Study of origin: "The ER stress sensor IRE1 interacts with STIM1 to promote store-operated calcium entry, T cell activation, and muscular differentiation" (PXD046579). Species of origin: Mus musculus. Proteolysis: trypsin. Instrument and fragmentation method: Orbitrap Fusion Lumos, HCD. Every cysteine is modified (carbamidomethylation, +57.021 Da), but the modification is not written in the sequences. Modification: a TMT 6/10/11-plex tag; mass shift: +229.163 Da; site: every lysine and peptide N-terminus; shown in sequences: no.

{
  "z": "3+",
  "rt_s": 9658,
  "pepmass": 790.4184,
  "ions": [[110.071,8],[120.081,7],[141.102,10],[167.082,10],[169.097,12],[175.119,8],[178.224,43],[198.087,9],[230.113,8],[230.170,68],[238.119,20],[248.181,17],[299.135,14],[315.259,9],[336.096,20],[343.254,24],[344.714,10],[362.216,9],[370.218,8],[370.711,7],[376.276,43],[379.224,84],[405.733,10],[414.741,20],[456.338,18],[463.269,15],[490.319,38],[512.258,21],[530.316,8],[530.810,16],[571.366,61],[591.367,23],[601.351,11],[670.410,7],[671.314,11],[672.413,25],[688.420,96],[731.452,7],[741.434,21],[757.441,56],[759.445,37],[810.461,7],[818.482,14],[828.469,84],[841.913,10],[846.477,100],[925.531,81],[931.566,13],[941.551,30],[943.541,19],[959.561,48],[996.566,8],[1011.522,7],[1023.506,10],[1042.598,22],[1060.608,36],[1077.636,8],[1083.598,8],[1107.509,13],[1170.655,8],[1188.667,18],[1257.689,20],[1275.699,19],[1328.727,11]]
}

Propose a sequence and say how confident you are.
ILDTSSLTQSAPAS[Phospho]PTNK
Confidence: 99%
Other possibilities: none close

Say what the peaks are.
mz,ion
376.276,y1
490.319,y2
591.367,y3
688.420,y4
344.714,y4^2
1023.506,y7
512.258,y7^2
343.254,b1
456.338,b2
571.366,b3
672.413,b4
759.445,b5
846.477,b6
959.561,b7
1060.608,b8
1188.667,b9
1275.699,b10
670.410,y4-18
757.441,y5-98
379.224,y5-98^2
414.741,y6-98^2
925.531,y7-98
463.269,y7-98^2
996.566,y8-98
1083.598,y9-98
741.434,b5-18
828.469,b6-18
941.551,b7-18
1042.598,b8-18
1170.655,b9-18
1257.689,b10-18
1328.727,b11-18
315.259,a1
731.452,a5
818.482,a6
931.566,a7
141.102,internal-AP-28
169.097,internal-AP
230.113,internal-TQ
336.096,internal-PAS[Phospho]
230.170,whole tag